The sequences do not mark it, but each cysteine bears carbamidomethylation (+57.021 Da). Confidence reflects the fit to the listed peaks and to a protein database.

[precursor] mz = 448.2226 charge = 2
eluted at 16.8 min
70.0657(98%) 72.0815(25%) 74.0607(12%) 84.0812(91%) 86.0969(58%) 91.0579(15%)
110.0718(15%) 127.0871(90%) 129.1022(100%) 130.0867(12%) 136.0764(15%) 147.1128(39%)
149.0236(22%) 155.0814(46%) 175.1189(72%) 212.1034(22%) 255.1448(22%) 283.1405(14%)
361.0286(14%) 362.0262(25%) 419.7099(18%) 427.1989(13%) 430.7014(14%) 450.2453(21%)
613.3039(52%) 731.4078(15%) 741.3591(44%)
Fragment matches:
175.1189 y1
427.1989 y3
613.3039 y5
741.3591 y7
419.7099 y8²⁺
155.0814 b2
212.1034 b3
283.1405 b4
127.0871 a2
255.1448 a4
70.0657 immonium P
72.0815 immonium V
110.0718 immonium H
Rank 1: GPGASVHDR
Certainty: 99%
Runners-up: none in contention
Modifications: none
Intensity explained: 54%
Source protein: Large proline-rich protein BAG6 (BAG6, P46379)
Location: 119-127
Measured neutral mass: 894.431 Da

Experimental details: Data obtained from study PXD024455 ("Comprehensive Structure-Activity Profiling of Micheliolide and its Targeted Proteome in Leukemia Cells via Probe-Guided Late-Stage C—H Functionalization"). Species: Homo sapiens. Recorded for this sample: strain: M9-ENL1; material: cell lysate; extract: neutravidin pull-down with biotinylated micheliolide probe. The digestion used trypsin. Precursors were fragmented using HCD; instrument: Q Exactive Plus.